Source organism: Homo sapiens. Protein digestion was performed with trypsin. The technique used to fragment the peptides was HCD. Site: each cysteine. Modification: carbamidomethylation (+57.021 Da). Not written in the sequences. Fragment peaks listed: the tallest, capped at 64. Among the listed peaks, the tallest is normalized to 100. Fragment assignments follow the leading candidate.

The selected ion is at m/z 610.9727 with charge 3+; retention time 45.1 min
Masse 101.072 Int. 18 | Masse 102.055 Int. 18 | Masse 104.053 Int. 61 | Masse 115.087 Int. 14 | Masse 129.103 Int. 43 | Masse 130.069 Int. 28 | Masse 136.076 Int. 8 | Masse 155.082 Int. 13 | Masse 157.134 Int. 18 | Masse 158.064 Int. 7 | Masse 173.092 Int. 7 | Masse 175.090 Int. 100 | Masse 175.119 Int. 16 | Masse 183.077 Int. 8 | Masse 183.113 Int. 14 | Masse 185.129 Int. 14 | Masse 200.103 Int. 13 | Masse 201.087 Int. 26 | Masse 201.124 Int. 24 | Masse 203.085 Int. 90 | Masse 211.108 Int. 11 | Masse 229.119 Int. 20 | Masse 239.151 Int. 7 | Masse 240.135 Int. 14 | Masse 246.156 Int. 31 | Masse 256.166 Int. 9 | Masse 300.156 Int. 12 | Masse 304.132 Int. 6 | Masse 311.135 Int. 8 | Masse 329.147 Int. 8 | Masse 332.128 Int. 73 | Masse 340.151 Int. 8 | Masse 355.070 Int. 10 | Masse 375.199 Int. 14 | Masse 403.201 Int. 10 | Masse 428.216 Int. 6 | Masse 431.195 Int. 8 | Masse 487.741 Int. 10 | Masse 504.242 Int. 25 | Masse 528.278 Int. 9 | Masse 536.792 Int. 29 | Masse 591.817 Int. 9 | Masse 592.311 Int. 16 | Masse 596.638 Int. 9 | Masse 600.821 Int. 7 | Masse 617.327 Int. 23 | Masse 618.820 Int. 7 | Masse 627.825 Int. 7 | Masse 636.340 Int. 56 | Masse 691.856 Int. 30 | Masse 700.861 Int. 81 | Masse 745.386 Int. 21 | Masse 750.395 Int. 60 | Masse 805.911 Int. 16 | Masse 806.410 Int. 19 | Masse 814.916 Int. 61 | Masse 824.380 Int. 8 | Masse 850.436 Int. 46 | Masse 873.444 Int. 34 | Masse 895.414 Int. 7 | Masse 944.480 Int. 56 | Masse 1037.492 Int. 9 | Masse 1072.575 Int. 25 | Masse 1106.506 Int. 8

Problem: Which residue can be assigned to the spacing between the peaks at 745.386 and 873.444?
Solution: The difference is 128.058, which corresponds to glutamine (Q), residue mass 128.059.

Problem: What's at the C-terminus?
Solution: Residue: arginine (R).

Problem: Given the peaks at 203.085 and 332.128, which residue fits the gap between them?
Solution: Spacing 129.043 -> glutamate (E), residue mass 129.043.

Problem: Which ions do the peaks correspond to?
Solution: y_1 175.12, y_2 246.16, y_3 375.20, y_4 504.24, y_5 617.33, y_6 745.39, y_7 873.44, y_8 944.48, y_9 1072.58, y_9^2 536.79, y_10^2 600.82, y_11^2 636.34, y_12^2 700.86, y_13^2 750.40, y_14^2 814.92, y_15^2 850.44, b_2 203.09, b_3 332.13, b_4 431.20, y_7-H2O^2 428.22, y_9-NH3^2 528.28, y_10-H2O^2 591.82, y_10-NH3^2 592.31, y_11-NH3^2 627.83, y_12-H2O^2 691.86, y_14-H2O^2 805.91, y_14-NH3^2 806.41, a_2 175.09, a_3 304.13, a_4 403.20, int. AE-CO 173.09, int. AE-H2O 183.08, int. AQ 200.10, int. AE 201.09, int. EV-CO 201.12, int. EV-H2O 211.11, int. EV 229.12, int. AEV 300.16, int. EAQ-H2O 311.14, int. EAQ 329.15, immonium Q 101.07, immonium E 102.06, immonium M 104.05

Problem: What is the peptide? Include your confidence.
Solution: MAEVEAQKAQQLEEAR [99%]

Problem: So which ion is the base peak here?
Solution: The peak at m/z 175.090 is a_2: the first 2 residues (MA), charge 1+, minus CO.

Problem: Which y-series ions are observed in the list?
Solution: y1, y2, y3, y4, y5, y6, y7, y8, y9, y10, y11, y12, y13, y14 and y15.

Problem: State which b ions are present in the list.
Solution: b2, b3 and b4.